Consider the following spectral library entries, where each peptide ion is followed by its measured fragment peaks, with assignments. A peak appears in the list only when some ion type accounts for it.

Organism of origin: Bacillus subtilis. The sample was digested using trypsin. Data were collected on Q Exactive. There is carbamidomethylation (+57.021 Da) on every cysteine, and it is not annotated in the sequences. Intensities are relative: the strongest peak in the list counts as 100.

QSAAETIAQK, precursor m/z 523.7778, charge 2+
101.0707 [23] (a1);
102.0552 [8] (immonium E);
129.1023 [100] (y1-H2O);
130.0859 [20] (y1-NH3);
147.1132 [47] (y1);
159.0760 [6] (internal SA);
188.1018 [14] (a2);
198.0877 [8] (b2-H2O);
216.0965 [7] (b2);
258.1440 [17] (y2-NH3);
269.1244 [8] (b3-H2O);
270.1075 [26] (b3-NH3);
275.1713 [14] (y2);
341.1456 [24] (b4-NH3);
346.2096 [39] (y3);
459.2926 [6] (y4);
469.1978 [6] (b5-H2O);
514.7767 [82] (prec-H2O^2);
560.3373 [32] (y5);
671.3815 [6] (y6-H2O);
689.3769 [32] (y6);
754.3641 [8] (b8-H2O);
760.4141 [24] (y7);
831.4485 [25] (y8);
918.4886 [8] (y9)
Assignment confidence: 0.99

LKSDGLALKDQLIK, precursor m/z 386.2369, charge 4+
129.1022 [100] (y1-H2O);
130.0858 [28] (y1-NH3);
147.1131 [39] (y1);
242.1839 [14] (b2);
260.1979 [11] (y2);
357.1747 [15] (internal DQL);
364.2180 [10] (y6-NH3^2);
372.7329 [25] (y6^2);
429.2725 [23] (y7^2);
464.7939 [48] (y8^2);
473.2729 [10] (a5);
501.2651 [27] (b5);
501.3397 [9] (y4);
598.3643 [6] (y5-H2O);
616.3652 [37] (y5);
744.4631 [41] (y6)
Assignment confidence: 0.99

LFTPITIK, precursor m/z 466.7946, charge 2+
120.0812 [94] (immonium F);
129.1022 [22] (y1-H2O);
130.0860 [16] (y1-NH3);
147.1129 [26] (y1);
211.1450 [8] (internal PI);
233.1633 [100] (a2);
249.1224 [4] (internal FT);
260.1980 [7] (y2);
261.1602 [35] (b2);
286.1952 [10] (y5^2);
294.1798 [10] (internal TPI-H2O);
312.1931 [13] (internal TPI);
327.7126 [4] (y6-H2O^2);
361.2436 [29] (y3);
362.2090 [4] (b3);
401.2461 [10] (y7-H2O^2);
413.2419 [9] (internal TPIT);
457.7930 [3] (prec-H2O^2);
474.3297 [9] (y4);
571.3774 [53] (y5);
654.4164 [4] (y6-H2O);
672.4236 [71] (y6);
801.4880 [15] (y7-H2O);
819.5047 [21] (y7)
Assignment confidence: 0.99

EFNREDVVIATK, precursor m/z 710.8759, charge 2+
129.1021 [67] (y1-H2O);
130.0858 [35] (y1-NH3);
147.1129 [69] (y1);
230.1496 [27] (y2-H2O);
248.1588 [85] (y2);
301.1846 [14] (y3-H2O);
319.1986 [67] (y3);
432.2823 [22] (y4);
445.6989 [5] (b7^2);
495.2410 [7] (b8^2);
551.7772 [7] (b9^2);
630.4193 [6] (y6);
646.3448 [7] (y11^2);
701.8736 [33] (prec-H2O^2);
791.3393 [26] (b6);
890.3990 [42] (b7);
989.4738 [100] (b8);
1102.5436 [64] (b9);
1173.5944 [60] (b10);
1274.6389 [20] (b11)
Assignment confidence: 0.99

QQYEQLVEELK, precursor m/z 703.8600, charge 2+
101.0716 [40] (a1);
102.0552 [23] (immonium E);
129.1021 [88] (y1-H2O);
130.0859 [36] (y1-NH3);
136.0752 [100] (immonium Y);
147.1132 [69] (y1);
215.1384 [67] (internal EL-CO);
225.1234 [23] (internal EL-H2O);
239.1140 [12] (b2-H2O);
240.0959 [46] (b2-NH3);
243.1334 [50] (internal EL);
257.1240 [26] (b2);
260.1980 [27] (y2);
371.2278 [30] (y3-H2O);
403.1590 [29] (b3-NH3);
421.1712 [12] (internal QYE);
518.2833 [30] (y4);
532.2008 [12] (b4-NH3);
694.8530 [87] (prec-H2O^2);
730.4319 [37] (y6);
858.4911 [21] (y7);
987.5388 [38] (y8);
1150.6024 [43] (y9)
Assignment confidence: 0.99

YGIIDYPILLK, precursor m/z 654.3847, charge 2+
129.1018 [51] (y1-H2O);
136.0748 [100] (immonium Y);
147.1128 [24] (y1);
183.1481 [19] (internal PI-CO);
193.0955 [6] (a2);
199.1786 [49] (internal II-CO);
201.1233 [7] (internal ID-CO);
211.1446 [15] (internal PI);
221.0896 [59] (b2);
227.1745 [51] (internal II);
229.1163 [7] (internal ID);
260.1975 [16] (y2);
306.1789 [7] (a3);
324.2285 [18] (internal PIL);
334.1756 [48] (b3);
373.2790 [28] (y3);
489.2324 [9] (internal IDYP);
583.4191 [58] (y5);
746.4824 [47] (y6);
861.5091 [83] (y7);
974.5934 [82] (y8);
1144.6917 [8] (y10)
Assignment confidence: 0.99